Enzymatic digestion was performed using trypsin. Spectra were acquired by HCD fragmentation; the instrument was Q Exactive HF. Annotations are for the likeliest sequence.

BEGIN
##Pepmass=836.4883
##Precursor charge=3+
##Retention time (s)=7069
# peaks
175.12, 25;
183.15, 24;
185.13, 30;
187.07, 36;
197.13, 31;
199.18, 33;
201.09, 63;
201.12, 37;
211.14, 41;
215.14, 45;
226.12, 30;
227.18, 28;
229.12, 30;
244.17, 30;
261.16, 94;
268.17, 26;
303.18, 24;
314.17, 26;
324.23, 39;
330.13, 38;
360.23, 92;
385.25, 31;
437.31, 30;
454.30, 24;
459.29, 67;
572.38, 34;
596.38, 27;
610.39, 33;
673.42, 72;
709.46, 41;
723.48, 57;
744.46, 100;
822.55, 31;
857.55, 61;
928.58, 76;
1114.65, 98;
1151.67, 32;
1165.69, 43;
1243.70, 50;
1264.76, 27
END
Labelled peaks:
y2 +NK	261.16
y3 +V	360.23
y4 +V	459.29
y5 +L	572.38
y6 +T	673.42
y7 +A	744.46
y8 +L	857.55
y9 +A	928.58
y11 +GE	1114.65
y12 +E	1243.70
b6	610.39
b7 +I	723.48
b8 +V	822.55
b11 +AEE[+14.0157]	1165.69
b12 +V	1264.76
internal-PL-CO	183.15
internal-AL	185.13
internal-EG	187.07
internal-TL-H2O	197.13
internal-LL-CO	199.18
internal-AE	201.09
internal-VE-CO	201.12
internal-PL	211.14
internal-TL	215.14
internal-LL	227.18
internal-VE	229.12
internal-EAL	314.17
internal-PLL	324.23
internal-ATLV	385.25
internal-PLLI	437.31
Suggested sequence: SGK[+14.0157]PLLIVAEE[+14.0157]VEGEALATLVVNK
Confidence: 0.35
Next best: SGK[+14.0157]PLLIVAE[+14.0157]EVEGEALATLVVNK, 0.35